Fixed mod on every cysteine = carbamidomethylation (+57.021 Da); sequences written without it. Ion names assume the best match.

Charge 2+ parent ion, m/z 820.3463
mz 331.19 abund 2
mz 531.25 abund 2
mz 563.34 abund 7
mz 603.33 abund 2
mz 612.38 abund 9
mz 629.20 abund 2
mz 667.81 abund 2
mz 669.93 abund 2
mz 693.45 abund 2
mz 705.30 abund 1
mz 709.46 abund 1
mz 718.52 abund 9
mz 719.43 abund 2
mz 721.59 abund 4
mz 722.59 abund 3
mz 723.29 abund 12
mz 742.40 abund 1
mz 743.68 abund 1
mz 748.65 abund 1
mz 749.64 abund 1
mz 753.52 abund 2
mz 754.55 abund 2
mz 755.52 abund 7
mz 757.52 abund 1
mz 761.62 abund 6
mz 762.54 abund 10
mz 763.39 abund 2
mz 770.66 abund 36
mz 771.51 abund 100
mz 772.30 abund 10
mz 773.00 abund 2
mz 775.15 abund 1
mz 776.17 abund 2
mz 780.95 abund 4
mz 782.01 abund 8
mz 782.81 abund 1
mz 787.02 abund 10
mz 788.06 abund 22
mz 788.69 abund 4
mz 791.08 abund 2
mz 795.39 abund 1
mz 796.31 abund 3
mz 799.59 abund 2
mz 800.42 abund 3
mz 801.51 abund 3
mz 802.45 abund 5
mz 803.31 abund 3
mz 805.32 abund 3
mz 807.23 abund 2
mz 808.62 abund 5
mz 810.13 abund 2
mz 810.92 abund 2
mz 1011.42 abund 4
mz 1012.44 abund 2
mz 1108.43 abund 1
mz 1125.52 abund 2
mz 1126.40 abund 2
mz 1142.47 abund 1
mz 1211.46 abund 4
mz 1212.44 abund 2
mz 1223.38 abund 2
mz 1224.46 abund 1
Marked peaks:
- 771.51: precursor-H3PO4^2+
- 723.29: b7-NH3
- 612.38: y10^2+
- 802.45: y7-H3PO4
- 1211.46: b11-H3PO4
- 803.31: y7-H3PO4 iso1
- 1223.38: y10
- 1212.44: b11-H3PO4 iso1
- 629.20: y5
- 531.25: y5-H3PO4
- 331.19: y3
- 1224.46: y10 iso1
Peptide call: GVMEPPERDMS[+79.9663]PSK 95% / GVMEPPERDMSPS[+79.9663]K 5%
The doubt is over which residue is modified.
Modifications: phosphorylation on S11
Chemical formula: C64H107N18O26PS2
Calculated monoisotopic mass: 1638.6783 Da
Mass error: -0.2 ppm
Intensity explained: 41%
Backbone bonds with an ion: 3 of 13
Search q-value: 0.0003
Protein match: Capping protein inhibiting regulator of actin like (Cracdl, E9Q3M9)
Neutral mass: 1638.678 Da

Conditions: The sample is from Mus musculus. Hippocampus lysed in 2% SDS with protease/phosphatase inhibitors, FASP digestion with LysC/trypsin, C18 desalting, TiO2 phosphopeptide enrichment; 300 ng injected, randomized; NanoAcquity UPLC with Orbitrap Elite LC-MS/MS. Experimental condition: material: hippocampus; time: 9 months of age; extract: TiO2-enriched phosphopeptides. Proteolytic enzyme: trypsin. Fragmentation: CID; instrument: LTQ Orbitrap Elite. The fragment scans are low resolution (about ±0.5 m/z).